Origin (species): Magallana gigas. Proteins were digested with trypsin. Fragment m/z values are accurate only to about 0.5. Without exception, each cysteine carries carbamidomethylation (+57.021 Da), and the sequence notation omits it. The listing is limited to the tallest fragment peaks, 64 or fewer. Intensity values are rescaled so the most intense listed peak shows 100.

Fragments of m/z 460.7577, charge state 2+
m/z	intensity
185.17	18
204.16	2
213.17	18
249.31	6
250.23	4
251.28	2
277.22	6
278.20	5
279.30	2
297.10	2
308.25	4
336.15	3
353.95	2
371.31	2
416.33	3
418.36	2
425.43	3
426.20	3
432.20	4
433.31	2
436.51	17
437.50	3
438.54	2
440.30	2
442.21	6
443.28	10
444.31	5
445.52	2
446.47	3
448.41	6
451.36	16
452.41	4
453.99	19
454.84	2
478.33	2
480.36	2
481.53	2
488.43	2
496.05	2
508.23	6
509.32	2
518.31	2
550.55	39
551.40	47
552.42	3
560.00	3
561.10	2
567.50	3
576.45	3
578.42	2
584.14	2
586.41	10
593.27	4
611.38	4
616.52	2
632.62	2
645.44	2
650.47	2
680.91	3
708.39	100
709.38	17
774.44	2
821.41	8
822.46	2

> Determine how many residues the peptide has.
Length: 8 residues.

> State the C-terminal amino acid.
K, lysine.

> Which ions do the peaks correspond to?
- y5, 593.27
- y6, 708.39
- y7, 821.41
- b2, 213.17
- b4, 443.28
- b7, 774.44
- a2, 185.17
- y6 M+1, 709.38
- y7 M+1, 822.46

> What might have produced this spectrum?
VLDDFALK
Match confidence: near certain, 98%
Close rivals: none

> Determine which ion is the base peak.
m/z: 708.39 | Ion: y6 | Description: the last 6 residues (DDFALK), charge 1+